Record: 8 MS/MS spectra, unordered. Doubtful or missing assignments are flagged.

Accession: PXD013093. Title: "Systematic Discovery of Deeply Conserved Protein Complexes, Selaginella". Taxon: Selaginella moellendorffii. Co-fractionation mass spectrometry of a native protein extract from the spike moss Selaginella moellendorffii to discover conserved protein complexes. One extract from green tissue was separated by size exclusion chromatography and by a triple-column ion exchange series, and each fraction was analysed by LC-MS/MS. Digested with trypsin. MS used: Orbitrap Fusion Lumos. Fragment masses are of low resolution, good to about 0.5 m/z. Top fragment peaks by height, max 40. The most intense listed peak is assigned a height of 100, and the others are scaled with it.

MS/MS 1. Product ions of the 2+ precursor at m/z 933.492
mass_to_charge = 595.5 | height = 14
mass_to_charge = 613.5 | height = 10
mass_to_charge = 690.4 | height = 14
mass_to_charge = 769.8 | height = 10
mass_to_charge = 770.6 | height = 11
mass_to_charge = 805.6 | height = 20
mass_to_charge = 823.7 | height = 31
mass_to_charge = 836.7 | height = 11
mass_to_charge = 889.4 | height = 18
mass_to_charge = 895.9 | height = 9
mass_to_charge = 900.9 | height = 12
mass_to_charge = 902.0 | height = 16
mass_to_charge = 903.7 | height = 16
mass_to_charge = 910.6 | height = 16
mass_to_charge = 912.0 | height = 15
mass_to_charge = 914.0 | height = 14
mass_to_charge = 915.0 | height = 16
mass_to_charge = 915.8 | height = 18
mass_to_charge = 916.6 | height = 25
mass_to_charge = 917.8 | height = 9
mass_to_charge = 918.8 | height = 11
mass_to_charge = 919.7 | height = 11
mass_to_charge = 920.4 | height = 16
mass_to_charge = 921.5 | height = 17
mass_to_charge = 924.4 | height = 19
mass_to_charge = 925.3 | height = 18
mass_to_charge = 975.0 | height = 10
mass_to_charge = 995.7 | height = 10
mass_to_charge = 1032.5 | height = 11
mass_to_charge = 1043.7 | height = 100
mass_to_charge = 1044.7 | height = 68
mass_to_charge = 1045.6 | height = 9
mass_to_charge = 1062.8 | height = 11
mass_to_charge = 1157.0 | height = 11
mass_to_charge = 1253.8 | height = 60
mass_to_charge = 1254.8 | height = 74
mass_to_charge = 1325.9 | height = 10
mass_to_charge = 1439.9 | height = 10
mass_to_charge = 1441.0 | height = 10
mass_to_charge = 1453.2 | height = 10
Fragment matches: 690.4 is y6, 889.4 is y8 +AQ, 1043.7 is y10 +PG, 1253.8 is y12 +PL, 1439.9 is y14 +DA, 613.5 is b6, 823.7 is b8 +PL, 595.5 is b6-H2O, 805.6 is b8-H2O, 924.4 is parent-H2O++, 1044.7 is y10 isotope, 1441.0 is y14 isotope
Candidate: TIIVDAPLPGAQGDSQQR - probable, 90%
Monoisotopic mass: 1864.9643 Da
Protein's organism: Selaginella moellendorffii

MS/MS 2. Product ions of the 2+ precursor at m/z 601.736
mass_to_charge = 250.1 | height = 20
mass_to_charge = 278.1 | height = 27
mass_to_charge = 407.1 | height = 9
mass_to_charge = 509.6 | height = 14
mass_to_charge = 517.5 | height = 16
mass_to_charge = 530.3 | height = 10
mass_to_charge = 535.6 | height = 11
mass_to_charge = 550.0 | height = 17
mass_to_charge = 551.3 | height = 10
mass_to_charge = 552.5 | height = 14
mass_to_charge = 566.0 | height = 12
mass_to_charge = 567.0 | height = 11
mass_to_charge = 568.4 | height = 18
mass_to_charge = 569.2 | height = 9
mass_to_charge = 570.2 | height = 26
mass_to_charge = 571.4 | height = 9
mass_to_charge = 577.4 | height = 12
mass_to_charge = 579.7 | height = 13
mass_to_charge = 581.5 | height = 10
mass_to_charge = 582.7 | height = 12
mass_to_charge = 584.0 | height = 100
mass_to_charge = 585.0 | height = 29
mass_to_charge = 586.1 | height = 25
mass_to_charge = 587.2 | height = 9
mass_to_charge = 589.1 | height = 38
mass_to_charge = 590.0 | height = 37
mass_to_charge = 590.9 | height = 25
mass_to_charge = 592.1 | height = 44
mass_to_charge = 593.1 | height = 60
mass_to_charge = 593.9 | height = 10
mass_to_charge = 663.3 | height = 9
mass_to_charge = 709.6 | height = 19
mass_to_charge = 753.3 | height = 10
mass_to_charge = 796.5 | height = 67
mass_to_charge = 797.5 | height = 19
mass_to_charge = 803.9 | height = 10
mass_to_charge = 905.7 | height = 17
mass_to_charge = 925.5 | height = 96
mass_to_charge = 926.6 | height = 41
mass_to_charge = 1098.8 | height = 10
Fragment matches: 709.6 is y5, 796.5 is y6 +S, 925.5 is y7 +E, 278.1 is b2 +NY, 407.1 is b3 +E, 753.3 is b6-NH3, 250.1 is a2, 593.1 is parent-H2O++, 797.5 is y6 isotope, 926.6 is y7 isotope
Candidate: NYESM(ox)EEER - probable, 90%
Monoisotopic mass: 1201.4557 Da

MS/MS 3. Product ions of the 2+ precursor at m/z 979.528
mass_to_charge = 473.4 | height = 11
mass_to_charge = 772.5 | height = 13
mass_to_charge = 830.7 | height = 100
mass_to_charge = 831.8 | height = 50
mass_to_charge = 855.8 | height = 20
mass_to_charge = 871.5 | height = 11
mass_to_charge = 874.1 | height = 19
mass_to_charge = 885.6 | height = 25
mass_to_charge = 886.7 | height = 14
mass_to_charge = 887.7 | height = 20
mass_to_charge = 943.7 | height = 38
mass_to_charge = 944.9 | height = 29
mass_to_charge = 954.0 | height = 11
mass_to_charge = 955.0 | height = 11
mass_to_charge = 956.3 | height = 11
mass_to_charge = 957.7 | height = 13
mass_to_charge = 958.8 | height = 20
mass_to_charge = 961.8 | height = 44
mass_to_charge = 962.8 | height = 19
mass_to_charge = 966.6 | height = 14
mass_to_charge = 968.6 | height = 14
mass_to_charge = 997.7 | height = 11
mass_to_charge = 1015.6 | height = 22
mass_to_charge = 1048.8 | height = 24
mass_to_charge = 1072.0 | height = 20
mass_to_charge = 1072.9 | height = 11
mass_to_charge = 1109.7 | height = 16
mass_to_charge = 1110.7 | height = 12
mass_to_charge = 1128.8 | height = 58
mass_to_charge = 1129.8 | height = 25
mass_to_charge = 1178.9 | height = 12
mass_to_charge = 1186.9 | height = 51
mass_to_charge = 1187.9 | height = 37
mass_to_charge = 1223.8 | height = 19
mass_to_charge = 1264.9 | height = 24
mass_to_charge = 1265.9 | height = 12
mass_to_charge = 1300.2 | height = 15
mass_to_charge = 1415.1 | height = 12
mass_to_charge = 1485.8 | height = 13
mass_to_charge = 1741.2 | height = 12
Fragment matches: 473.4 is y5, 830.7 is y8 +PFI, 943.7 is y9 +L, 1072.0 is y10 +Q, 1186.9 is y11 +D, 1300.2 is y12 +L, 1415.1 is y13 +D, 772.5 is b7, 887.7 is b8 +D, 1015.6 is b9 +Q, 1128.8 is b10 +L, 1485.8 is b13 +PFI, 1741.2 is b16 +AAI, 997.7 is b9-H2O, 831.8 is y8 isotope, 944.9 is y9 isotope, 1072.9 is y10 isotope, 1129.8 is b10 isotope, 1187.9 is y11 isotope
Candidate: LVEDSDLDQLPFIAAIAK - probable, 90%
Monoisotopic mass: 1957.0408 Da

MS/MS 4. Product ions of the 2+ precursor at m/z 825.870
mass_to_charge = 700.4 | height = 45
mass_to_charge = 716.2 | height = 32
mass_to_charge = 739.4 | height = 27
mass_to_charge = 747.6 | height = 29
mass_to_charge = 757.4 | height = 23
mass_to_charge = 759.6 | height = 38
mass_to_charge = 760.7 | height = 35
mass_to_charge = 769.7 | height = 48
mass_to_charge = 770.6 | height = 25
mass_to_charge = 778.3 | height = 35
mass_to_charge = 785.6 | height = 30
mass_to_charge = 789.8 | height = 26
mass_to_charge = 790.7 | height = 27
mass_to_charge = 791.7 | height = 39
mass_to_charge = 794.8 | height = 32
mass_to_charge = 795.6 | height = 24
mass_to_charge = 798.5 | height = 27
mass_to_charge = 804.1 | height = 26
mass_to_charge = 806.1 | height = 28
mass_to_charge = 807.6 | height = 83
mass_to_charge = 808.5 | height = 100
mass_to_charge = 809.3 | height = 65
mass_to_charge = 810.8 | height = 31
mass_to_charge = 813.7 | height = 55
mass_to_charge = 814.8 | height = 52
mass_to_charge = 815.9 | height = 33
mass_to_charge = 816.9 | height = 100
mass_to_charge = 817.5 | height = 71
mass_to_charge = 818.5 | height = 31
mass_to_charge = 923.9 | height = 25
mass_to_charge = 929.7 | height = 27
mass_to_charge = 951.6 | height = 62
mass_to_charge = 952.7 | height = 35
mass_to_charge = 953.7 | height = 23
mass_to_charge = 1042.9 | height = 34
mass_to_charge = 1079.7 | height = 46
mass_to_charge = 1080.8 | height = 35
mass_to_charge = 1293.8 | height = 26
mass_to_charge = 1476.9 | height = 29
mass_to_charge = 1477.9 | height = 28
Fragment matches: 747.6 is y7, 951.6 is y9 +GM(ox), 1079.7 is y11 +GA, 769.7 is y15++, 700.4 is b7, 757.4 is b8 +G, 1476.9 is b15, 739.4 is b8-H2O, 816.9 is parent-H2O++, 952.7 is y9 isotope, 1080.8 is y11 isotope, 1477.9 is b15 isotope
Candidate: (ac)-AAEEEGAGM(ox)DSLSGLR - probable, 90%
Monoisotopic mass: 1649.7203 Da
Protein's organism: Selaginella moellendorffii

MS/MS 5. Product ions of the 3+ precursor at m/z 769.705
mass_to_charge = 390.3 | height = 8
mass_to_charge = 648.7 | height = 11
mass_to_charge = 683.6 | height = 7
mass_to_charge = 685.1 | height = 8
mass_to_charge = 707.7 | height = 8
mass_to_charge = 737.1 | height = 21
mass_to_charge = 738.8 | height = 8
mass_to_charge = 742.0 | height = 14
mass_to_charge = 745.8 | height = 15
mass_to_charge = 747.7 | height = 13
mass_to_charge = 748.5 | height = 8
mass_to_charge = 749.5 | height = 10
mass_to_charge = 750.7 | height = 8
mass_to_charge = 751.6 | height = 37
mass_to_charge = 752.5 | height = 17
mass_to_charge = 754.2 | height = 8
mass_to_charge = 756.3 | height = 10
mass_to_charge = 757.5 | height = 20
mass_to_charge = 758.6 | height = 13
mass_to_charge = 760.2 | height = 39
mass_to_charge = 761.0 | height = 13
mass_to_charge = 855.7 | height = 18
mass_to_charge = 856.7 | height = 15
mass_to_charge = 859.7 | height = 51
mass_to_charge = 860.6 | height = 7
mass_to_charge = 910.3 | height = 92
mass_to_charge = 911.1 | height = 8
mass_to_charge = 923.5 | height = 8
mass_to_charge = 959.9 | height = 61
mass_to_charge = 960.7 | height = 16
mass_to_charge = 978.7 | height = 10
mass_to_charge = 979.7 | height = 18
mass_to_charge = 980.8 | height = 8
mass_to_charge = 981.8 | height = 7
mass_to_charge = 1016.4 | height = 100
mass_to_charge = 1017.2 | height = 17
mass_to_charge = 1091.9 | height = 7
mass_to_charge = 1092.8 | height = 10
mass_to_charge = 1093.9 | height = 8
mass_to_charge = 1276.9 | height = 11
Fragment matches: 745.8 is y14++, 859.7 is y17++ +GAV, 910.3 is y18++ +T, 959.9 is y19++ +V, 1016.4 is y20++ +I, 390.3 is b3 +FEI
Candidate: FEIVTGAVDVDDNKGEAEAEAK - probable, 90%
Monoisotopic mass: 2306.0914 Da

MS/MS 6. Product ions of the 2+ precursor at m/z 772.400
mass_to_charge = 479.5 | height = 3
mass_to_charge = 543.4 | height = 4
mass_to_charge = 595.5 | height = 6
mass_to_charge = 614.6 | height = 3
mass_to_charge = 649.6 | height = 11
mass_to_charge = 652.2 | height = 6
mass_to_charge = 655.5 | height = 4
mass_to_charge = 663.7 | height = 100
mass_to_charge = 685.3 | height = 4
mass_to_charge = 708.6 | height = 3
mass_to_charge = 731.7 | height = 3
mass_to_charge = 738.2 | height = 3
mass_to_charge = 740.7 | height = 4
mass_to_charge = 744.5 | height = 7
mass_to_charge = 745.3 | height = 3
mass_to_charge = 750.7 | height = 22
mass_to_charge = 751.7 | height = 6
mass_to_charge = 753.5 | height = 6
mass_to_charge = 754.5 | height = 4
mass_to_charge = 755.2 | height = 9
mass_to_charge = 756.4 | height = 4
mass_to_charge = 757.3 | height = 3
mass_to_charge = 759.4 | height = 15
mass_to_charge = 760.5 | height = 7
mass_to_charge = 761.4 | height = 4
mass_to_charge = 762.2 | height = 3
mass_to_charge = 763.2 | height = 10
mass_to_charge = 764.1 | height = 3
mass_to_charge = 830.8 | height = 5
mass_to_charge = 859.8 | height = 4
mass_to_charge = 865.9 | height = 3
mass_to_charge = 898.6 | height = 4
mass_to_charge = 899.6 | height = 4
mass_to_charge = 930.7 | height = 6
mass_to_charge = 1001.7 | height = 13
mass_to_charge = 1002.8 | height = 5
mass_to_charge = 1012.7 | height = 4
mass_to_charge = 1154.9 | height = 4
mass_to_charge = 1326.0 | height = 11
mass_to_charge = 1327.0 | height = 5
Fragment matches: 731.7 is y7, 859.8 is y8 +Q, 930.7 is y9 +A, 1001.7 is y10 +A, 1326.0 is y14, 663.7 is y14++, 543.4 is b6, 614.6 is b7 +A, 763.2 is parent-H2O++, 1002.8 is y10 isotope, 1327.0 is y14 isotope
Candidate: AM(ox)PGGIAAQDLLGTGR - probable, 90%
Monoisotopic mass: 1542.7824 Da

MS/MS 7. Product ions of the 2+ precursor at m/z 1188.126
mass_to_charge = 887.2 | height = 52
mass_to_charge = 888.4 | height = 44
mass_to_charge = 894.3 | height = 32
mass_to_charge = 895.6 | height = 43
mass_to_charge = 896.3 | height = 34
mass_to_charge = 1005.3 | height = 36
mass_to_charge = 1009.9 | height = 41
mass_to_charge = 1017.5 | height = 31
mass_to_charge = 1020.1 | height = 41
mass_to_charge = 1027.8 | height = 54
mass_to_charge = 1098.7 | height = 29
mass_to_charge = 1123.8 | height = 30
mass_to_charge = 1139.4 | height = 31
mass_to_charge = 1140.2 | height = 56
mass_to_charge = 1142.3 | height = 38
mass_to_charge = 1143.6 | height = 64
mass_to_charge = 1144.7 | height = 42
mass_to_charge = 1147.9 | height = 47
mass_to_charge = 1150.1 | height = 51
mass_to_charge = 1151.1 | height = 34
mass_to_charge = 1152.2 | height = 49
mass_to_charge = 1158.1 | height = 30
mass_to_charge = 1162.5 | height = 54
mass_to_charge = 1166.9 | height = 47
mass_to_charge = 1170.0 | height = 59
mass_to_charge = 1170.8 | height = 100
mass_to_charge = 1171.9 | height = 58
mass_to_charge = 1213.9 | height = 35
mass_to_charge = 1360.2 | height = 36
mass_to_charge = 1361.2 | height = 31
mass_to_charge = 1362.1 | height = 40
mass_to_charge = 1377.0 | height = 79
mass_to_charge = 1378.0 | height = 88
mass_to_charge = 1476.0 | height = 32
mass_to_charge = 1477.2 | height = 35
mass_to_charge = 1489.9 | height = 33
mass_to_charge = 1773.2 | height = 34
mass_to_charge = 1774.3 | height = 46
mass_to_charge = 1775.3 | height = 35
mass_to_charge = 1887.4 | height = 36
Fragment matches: 1027.8 is y9, 1213.9 is y10 +W, 1377.0 is y11 +Y, 1476.0 is y12 +V, 1477.2 is y12 isotope
Candidate: LAQIQSTSAVYWTLHGEPVFK - uncertain, 60%

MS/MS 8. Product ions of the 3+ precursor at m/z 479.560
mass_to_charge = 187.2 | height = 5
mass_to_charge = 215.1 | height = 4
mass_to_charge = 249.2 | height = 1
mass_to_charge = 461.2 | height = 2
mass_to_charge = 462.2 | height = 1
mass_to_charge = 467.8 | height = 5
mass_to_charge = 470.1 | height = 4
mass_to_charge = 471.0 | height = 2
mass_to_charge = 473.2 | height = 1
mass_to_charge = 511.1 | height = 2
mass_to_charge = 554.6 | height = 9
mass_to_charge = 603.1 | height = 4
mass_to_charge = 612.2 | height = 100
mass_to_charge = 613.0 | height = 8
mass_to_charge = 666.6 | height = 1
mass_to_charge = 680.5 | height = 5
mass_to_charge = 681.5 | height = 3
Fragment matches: 554.6 is y10++, 612.2 is y11++ +D, 215.1 is b2 +DV, 187.2 is a2
Candidate: DVDSSSHLFNTSK - probable, 90%
Monoisotopic mass: 1435.6579 Da